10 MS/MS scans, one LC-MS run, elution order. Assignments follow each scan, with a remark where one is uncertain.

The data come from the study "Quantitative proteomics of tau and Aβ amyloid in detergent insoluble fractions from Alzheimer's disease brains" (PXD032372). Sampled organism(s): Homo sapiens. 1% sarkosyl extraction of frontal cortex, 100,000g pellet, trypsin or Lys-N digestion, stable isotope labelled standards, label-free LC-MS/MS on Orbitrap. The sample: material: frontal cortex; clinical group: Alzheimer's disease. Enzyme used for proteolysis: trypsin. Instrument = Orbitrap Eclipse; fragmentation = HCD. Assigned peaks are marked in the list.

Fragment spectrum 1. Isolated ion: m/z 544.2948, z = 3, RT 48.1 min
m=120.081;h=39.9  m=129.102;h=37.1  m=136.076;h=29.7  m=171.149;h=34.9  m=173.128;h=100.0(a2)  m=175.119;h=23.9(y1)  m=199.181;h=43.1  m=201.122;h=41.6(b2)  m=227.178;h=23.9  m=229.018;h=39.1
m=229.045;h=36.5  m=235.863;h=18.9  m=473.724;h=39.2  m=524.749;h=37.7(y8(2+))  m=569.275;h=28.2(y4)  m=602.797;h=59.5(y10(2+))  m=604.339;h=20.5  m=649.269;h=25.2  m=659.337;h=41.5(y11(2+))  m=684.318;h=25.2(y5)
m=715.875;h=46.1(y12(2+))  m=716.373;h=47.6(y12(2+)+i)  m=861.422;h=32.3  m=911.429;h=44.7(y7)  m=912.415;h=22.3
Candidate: SLLLGVHNIDQHER
P(correct): 99%
Alternatives: n/a
Explained intensity: 53% | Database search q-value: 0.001

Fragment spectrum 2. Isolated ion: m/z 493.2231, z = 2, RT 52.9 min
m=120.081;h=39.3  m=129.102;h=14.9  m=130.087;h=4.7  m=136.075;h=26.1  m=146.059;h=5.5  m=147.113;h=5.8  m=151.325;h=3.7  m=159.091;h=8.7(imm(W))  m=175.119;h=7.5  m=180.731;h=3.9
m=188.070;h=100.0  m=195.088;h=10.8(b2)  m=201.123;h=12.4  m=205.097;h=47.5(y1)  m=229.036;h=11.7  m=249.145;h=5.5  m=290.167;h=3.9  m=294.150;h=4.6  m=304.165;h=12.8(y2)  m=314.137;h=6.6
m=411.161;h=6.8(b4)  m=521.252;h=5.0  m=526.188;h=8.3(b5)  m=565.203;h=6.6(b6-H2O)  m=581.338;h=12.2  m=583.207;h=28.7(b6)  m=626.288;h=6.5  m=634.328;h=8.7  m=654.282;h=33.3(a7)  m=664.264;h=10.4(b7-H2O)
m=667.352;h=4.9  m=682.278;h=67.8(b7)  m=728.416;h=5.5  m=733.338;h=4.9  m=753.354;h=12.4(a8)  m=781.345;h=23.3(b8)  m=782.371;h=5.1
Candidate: HGTDDGVVW
P(correct): 99%
Alternatives: n/a
Explained intensity: 47% | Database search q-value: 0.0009

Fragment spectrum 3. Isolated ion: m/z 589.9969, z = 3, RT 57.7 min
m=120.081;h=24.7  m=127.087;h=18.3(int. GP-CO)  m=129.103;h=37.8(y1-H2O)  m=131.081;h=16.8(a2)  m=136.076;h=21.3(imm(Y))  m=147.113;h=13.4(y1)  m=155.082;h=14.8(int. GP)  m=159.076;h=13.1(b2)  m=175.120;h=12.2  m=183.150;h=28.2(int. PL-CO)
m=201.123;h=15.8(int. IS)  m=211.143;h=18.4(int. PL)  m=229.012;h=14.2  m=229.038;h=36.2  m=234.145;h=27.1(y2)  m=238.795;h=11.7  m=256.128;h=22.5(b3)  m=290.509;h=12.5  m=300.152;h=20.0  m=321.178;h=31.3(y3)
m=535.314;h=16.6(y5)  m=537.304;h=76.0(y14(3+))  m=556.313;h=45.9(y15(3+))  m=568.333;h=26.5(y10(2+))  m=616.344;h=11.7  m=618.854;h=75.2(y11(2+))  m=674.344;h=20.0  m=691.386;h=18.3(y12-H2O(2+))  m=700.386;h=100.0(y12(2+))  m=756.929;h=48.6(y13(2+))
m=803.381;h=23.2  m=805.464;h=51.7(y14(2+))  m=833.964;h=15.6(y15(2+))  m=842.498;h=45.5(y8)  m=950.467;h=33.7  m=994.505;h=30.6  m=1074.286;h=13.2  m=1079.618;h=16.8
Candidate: TGPLYTHRPPITISSK
P(correct): 99%
Alternatives: n/a
Explained intensity: 74% | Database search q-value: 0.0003

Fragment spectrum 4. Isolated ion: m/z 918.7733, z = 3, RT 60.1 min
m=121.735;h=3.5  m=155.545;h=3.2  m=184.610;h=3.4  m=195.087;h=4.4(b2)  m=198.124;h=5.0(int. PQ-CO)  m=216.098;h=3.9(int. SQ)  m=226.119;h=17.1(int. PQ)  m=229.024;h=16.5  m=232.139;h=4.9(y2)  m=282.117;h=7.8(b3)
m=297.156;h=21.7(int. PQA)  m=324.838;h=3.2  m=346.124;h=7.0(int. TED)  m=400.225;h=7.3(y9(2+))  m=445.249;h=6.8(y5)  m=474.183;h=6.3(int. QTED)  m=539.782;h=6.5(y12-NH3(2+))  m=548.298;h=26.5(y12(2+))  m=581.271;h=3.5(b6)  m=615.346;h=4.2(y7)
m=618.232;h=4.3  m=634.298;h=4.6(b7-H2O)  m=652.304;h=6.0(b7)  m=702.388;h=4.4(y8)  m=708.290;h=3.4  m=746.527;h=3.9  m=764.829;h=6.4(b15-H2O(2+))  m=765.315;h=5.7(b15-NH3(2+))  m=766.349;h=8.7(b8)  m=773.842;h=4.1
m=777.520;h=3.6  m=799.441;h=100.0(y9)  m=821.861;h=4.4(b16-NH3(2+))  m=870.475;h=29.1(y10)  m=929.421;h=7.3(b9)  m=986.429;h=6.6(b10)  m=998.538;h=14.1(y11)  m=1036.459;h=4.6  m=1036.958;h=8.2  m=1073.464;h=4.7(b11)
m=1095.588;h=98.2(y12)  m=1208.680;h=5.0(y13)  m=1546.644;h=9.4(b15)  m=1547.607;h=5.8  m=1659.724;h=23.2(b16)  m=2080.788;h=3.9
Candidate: GHSPTTANYGSQTEDLPQAPSGLAAAGR
P(correct): 99%
Alternatives: n/a
Explained intensity: 87% | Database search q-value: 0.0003

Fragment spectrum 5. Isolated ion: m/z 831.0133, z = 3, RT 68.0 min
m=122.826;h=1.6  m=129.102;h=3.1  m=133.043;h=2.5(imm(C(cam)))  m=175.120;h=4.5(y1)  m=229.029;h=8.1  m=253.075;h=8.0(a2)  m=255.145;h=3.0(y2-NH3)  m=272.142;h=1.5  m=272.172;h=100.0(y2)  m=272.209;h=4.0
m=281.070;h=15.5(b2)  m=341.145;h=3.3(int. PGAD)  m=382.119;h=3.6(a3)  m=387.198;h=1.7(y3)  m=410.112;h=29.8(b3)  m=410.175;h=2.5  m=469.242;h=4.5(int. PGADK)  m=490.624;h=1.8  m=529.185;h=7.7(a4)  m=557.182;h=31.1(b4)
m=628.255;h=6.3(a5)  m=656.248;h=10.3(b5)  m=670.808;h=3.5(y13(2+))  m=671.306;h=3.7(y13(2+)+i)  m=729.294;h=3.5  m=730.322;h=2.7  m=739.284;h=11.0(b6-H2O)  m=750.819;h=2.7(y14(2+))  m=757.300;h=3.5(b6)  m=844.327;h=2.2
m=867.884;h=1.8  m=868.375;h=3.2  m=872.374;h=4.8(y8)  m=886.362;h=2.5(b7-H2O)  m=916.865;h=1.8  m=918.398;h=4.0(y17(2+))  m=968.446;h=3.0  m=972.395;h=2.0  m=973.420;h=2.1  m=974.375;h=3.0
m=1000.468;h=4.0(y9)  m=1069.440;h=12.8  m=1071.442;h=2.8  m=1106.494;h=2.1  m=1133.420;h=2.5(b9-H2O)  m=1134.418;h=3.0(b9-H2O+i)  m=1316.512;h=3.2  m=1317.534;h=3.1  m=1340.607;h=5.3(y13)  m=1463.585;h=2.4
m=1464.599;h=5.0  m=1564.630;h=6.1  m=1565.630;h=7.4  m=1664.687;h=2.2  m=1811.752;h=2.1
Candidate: C[Pyro-carbamidomethyl]HEFVTFSC[Carbamidomethyl]PGADKGPDTDDPR
P(correct): 75%
Alternatives: something unlisted, probability 25%

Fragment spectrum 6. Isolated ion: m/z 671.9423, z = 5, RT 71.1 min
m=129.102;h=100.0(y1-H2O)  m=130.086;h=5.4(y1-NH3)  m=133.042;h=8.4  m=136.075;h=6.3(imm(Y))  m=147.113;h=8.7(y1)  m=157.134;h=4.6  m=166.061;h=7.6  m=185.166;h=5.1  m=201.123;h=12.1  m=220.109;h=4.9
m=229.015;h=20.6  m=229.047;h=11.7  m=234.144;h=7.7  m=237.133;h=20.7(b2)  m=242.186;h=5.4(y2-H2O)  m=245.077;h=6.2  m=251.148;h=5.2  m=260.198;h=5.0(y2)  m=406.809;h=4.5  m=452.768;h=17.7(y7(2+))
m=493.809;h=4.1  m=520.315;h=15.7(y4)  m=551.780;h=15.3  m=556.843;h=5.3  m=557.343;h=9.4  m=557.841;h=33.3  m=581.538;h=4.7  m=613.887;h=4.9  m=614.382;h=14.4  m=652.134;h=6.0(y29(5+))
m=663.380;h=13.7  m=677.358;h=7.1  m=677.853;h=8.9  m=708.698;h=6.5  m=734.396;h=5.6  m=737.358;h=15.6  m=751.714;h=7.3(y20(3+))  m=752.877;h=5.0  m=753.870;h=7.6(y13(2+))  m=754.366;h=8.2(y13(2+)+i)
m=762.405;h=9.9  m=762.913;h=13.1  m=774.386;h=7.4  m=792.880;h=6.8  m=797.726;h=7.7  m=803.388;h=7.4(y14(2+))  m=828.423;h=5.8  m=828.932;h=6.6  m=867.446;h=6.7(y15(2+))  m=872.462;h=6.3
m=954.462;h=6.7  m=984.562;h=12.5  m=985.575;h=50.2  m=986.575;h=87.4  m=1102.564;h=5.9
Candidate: VHISSVTLEHLN[Deamidated]GAYKVEEGDGDIRDPYLK
P(correct): 85%
Alternatives: VHISSVTLEHLNGAYKVEEGDGDIRDPYLK at M+1, probability 5%
Deamidation and a 13C precursor both add about 1 Da.
Explained intensity: 32%

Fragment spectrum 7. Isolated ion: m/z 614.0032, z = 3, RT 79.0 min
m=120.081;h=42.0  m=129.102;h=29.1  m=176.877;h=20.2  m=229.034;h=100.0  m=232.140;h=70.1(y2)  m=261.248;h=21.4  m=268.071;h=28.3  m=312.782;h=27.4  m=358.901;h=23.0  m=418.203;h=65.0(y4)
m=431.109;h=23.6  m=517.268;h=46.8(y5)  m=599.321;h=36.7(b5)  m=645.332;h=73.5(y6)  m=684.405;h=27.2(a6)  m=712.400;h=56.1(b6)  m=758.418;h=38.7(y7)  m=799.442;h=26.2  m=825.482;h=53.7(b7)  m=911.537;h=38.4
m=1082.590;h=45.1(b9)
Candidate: KQNLDLLEQLQVAN[Deamidated]GR
P(correct): 98%
Alternatives: n/a
Explained intensity: 57% | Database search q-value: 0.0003

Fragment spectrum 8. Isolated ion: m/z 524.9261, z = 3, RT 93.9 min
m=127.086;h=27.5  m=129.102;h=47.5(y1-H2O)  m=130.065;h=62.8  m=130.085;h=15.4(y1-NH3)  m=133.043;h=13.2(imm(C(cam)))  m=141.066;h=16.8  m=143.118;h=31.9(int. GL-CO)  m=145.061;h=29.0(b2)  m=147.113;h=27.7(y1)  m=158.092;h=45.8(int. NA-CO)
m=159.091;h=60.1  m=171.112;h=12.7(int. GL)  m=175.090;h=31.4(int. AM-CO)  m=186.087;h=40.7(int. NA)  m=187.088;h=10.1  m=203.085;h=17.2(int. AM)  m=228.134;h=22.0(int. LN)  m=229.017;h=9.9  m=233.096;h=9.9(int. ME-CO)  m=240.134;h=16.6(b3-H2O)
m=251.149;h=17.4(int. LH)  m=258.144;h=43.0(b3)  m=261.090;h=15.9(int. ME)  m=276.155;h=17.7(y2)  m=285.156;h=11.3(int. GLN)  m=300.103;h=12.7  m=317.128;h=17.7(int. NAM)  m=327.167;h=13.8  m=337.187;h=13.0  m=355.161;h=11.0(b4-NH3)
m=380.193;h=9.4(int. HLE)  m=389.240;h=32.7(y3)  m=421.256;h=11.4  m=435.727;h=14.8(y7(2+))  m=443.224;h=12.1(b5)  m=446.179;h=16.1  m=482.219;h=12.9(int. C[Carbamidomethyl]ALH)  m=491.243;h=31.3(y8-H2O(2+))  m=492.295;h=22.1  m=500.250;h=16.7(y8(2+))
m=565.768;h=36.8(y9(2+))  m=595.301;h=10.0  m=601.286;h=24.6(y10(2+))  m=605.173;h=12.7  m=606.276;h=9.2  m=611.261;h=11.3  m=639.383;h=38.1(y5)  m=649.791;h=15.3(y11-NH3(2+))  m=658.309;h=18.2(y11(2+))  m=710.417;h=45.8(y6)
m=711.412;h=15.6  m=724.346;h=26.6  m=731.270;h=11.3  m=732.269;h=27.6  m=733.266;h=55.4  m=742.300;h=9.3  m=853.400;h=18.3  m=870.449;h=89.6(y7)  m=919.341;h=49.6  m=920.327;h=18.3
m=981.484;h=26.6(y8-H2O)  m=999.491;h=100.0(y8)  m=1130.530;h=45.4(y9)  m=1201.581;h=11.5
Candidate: SGLNAMEC[Carbamidomethyl]ALHLEK
P(correct): 90%
Alternatives: n/a
Explained intensity: 65% | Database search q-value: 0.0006

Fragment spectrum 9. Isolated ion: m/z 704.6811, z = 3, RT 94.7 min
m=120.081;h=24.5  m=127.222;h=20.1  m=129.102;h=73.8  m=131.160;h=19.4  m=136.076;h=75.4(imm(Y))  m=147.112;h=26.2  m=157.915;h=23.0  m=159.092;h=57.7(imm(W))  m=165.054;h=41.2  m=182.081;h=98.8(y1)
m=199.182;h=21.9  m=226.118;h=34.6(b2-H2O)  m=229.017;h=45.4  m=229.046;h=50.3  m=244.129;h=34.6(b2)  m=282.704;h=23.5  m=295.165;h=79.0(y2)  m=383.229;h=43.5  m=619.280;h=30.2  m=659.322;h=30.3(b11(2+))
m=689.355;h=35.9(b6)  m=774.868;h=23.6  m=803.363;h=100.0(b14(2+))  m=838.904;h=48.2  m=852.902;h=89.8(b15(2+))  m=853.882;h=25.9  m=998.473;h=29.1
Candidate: KDPYGKPVDMWAC[Carbamidomethyl]GVILY
P(correct): 90%
Alternatives: n/a
Explained intensity: 53% | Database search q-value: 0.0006

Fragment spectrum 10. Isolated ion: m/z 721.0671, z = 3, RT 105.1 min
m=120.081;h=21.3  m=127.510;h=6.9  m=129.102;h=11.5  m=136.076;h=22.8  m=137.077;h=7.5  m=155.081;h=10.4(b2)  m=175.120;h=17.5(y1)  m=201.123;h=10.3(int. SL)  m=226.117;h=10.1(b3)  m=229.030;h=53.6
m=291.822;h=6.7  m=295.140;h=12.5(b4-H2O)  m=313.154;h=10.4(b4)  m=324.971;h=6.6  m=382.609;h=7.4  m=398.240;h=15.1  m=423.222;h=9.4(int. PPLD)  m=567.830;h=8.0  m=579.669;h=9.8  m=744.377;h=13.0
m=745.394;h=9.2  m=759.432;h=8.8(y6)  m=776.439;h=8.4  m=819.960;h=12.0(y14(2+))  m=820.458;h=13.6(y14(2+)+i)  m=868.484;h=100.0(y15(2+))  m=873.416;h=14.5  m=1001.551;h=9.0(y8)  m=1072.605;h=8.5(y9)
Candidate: PGASLPPLDLQALEKELVDR
P(correct): 90%
Alternatives: n/a
Explained intensity: 51% | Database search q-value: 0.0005